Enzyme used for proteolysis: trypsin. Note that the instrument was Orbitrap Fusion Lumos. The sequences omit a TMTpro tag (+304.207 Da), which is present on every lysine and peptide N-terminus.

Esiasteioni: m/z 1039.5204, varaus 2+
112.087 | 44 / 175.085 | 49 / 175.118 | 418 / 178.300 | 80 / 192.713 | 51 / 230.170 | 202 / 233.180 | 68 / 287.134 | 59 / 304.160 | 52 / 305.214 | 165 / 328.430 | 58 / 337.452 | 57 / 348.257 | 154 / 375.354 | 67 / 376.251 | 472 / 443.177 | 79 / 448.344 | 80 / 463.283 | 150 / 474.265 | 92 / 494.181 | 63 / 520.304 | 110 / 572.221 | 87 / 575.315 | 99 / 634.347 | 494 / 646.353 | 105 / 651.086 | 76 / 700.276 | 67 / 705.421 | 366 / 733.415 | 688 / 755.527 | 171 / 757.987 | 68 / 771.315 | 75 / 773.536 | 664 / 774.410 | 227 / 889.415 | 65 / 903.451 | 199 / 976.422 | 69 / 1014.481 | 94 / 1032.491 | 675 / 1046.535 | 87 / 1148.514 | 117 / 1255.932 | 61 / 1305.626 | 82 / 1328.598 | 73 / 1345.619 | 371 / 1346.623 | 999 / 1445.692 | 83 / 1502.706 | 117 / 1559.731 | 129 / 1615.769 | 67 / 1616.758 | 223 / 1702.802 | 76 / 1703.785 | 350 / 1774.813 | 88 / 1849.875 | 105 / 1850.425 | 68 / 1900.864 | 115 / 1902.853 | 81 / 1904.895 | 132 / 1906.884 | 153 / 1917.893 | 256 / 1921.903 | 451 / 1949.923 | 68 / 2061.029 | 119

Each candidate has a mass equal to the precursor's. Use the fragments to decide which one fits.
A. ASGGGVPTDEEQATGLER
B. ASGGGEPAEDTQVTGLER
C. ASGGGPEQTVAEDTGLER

Selected: A, ASGGGVPTDEEQATGLER. Matched fragment ions of the b and y series: 17 for A, 10 for B and 10 for C.

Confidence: very high
Matched peaks: 175.118 = y1, 304.160 = y2, 474.265 = y4, 575.315 = y5, 646.353 = y6, 774.410 = y7, 903.451 = y8, 1032.491 = y9, 1345.619 = y12, 1615.769 = y16, 1702.802 = y17, 376.251 = b1, 463.283 = b2, 520.304 = b3, 634.347 = b5, 733.415 = b6, 1046.535 = b9, 287.134 = y2-NH3, 1014.481 = y9-H2O, 1328.598 = y12-NH3, 348.257 = a1, 705.421 = a6, 443.177 = PTDE internal, 572.221 = PTDEE internal, 700.276 = PTDEEQ internal, 112.087 = imm(R-NH3), 305.214 = whole tag